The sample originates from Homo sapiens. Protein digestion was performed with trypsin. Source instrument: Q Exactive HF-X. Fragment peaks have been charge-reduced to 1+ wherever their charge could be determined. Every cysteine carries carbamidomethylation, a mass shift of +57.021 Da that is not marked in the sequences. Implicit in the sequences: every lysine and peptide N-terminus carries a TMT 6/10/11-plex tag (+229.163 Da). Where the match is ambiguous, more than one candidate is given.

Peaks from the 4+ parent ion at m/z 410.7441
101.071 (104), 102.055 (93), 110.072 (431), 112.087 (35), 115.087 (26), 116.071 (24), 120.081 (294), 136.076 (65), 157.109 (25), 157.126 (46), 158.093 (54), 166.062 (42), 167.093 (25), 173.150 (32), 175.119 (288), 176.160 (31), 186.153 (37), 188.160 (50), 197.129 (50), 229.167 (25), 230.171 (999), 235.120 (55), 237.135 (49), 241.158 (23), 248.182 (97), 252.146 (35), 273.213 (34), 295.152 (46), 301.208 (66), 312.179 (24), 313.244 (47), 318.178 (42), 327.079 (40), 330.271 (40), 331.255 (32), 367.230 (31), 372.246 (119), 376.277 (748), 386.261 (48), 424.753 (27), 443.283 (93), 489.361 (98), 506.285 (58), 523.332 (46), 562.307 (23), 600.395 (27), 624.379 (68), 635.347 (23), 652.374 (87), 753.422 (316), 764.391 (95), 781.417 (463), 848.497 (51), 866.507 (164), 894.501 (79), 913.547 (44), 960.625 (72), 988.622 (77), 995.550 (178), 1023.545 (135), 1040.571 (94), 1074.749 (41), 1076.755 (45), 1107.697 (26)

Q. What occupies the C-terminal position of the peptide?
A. That is lysine (K).

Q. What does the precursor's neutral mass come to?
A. The value is 1638.947 Da, the product of (m/z − 1.00728) and 4.

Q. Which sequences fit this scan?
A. HREELEQLK (confidence 99%)

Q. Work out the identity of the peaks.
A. {"imm. Q": 101.071, "imm. E": 102.055, "imm. H": 110.072, "imm. R-NH3": 112.087, "intact tag": 230.171, "b3-NH3++": 318.178, "b1": 367.230, "y1": 376.277, "y2": 489.361, "b2": 523.332, "y3-NH3": 600.395, "a3": 624.379, "b3-NH3": 635.347, "b3": 652.374, "a4": 753.422, "b4-NH3": 764.391, "b4": 781.417, "a5": 866.507, "b5": 894.501, "a6": 995.550, "b6": 1023.545}

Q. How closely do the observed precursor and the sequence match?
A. The expected m/z is 410.7438, making the error +0.8 ppm.